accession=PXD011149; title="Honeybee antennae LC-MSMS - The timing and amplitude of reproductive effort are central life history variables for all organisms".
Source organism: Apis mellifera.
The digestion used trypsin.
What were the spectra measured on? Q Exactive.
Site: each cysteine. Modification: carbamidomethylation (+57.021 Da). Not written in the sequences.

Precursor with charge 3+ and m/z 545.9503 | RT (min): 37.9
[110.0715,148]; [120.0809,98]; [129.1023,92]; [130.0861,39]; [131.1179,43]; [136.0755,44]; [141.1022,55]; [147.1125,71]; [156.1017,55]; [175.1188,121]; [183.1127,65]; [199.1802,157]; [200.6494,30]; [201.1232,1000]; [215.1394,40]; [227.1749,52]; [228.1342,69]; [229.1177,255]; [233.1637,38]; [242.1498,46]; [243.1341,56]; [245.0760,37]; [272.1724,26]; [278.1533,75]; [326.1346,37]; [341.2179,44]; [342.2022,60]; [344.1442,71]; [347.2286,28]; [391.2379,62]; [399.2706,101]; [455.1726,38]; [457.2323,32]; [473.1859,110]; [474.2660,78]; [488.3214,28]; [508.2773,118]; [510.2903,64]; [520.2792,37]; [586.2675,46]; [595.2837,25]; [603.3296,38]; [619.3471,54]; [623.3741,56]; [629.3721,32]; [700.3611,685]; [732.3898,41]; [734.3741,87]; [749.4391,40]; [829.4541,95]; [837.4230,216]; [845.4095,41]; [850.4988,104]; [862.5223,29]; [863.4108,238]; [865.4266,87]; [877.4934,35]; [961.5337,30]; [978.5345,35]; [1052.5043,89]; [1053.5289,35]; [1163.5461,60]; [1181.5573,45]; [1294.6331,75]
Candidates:
#1 DLLLESQHPEGLER - 99%
Mods: none
Chemical formula: C70H114N20O25
Theoretical neutral mass: 1634.8264 Da
Precursor error: +1.6 ppm
Explained intensity: 53%
Backbone bonds with an ion: 8 of 13
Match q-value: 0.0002
Neutral mass: 1634.829 Da
Stretches of unproven order: D1-L2, S6-Q7, P9-E10, G11-E13
Identified fragments: 175.1188 [y1+], 474.2660 [y4+], 700.3611 [y6+], 837.4230 [y7+], 1052.5043 [y9+], 1181.5573 [y10+], 1294.6331 [y11+], 229.1177 [b2+], 342.2022 [b3+], 1163.5461 [y10-H2O+], 201.1232 [a2+], 199.1802 [LL-CO internal], 215.1394 [LE-CO internal], 227.1749 [LL internal], 243.1341 [LE internal], 110.0715 [H immonium]